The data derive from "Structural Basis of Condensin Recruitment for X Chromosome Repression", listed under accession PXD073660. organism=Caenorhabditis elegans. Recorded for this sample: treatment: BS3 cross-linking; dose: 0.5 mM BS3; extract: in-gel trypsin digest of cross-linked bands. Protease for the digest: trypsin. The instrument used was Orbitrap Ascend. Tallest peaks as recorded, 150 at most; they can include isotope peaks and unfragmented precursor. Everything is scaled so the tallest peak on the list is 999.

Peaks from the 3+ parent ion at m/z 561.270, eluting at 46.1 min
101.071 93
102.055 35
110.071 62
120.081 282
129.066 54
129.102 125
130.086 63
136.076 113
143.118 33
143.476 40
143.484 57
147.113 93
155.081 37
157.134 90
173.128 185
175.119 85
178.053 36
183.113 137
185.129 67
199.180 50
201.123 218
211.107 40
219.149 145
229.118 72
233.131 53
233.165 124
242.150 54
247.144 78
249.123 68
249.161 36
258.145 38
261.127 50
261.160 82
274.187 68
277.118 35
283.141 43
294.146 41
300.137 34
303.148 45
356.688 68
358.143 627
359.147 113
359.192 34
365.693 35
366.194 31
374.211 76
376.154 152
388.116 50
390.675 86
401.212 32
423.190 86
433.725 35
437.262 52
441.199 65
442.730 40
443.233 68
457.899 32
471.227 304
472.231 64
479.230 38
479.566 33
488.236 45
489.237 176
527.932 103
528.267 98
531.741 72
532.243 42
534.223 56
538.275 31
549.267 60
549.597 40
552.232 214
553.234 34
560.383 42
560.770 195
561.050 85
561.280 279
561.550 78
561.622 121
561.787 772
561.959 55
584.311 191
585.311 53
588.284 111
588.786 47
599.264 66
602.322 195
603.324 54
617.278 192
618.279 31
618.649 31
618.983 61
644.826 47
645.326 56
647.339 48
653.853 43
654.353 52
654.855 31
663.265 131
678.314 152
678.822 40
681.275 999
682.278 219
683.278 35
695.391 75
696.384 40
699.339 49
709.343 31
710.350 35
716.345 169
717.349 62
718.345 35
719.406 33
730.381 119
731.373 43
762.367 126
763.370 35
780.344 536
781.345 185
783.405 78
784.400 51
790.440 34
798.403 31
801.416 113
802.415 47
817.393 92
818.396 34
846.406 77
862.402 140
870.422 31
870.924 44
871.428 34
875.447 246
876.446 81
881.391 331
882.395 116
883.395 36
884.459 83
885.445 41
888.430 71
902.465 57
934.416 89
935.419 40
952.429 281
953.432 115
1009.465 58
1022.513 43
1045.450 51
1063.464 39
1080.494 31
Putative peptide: EVM[Oxidation]LLQATVEEM[Oxidation]EK (0.99)
Modifications: oxidation on M3 and oxidation on M12 | Calculated mass: 1680.7950 Da | Intensity explained: 56% | Bond coverage: 11 of 13 | From protein: Mitotic chromosome and X-chromosome-associated protein mix-1 (mix-1, Q09591) | Position in protein: 833-846 | Taxon: Caenorhabditis elegans
Peaks accounted for: 147.113 y1, 423.190 y3, 552.232 y4, 681.275 y5, 780.344 y6, 390.675 y6(2+), 881.391 y7, 441.199 y7(2+), 952.429 y8, 1080.494 y9, 229.118 b2, 376.154 b3, 489.237 b4, 602.322 b5, 730.381 b6, 801.416 b7, 902.465 b8, 129.102 y1-H2O, 130.086 y1-NH3, 258.145 y2-H2O, 359.192 y3-CH4SO, 488.236 y4-CH4SO, 534.223 y4-H2O, 617.278 y5-CH4SO, 663.265 y5-H2O, 716.345 y6-CH4SO, 817.393 y7-CH4SO, 888.430 y8-CH4SO, 934.416 y8-H2O, 1063.464 y9-NH3, 531.741 y9-H2O(2+), 588.284 y10-H2O(2+), 644.826 y11-H2O(2+), 211.107 b2-H2O, 358.143 b3-H2O, 471.227 b4-H2O, 584.311 b5-H2O, 783.405 b7-H2O, 884.459 b8-H2O, 885.445 b8-NH3, 102.055 a1, 201.123 a2, 233.131 int(M[Oxidation]L-CO), 242.150 int(LQ), 261.127 int(M[Oxidation]L), 374.211 int(M[Oxidation]LL), 101.071 imm. Q, 359.147 b3-H2O M+1, 472.231 b4-H2O M+1, 532.243 y9-H2O(2+) M+1, 553.234 y4 M+1, 585.311 b5-H2O M+1, 588.786 y10-H2O(2+) M+1, 603.324 b5 M+1, 618.279 y5-CH4SO M+1, 645.326 y11-H2O(2+) M+1, 682.278 y5 M+1, 683.278 y5 M+2, 717.349 y6-CH4SO M+1, 781.345 y6 M+1, 802.415 b7 M+1, 818.396 y7-CH4SO M+1, 882.395 y7 M+1, 883.395 y7 M+2, 935.419 y8-H2O M+1, 953.432 y8 M+1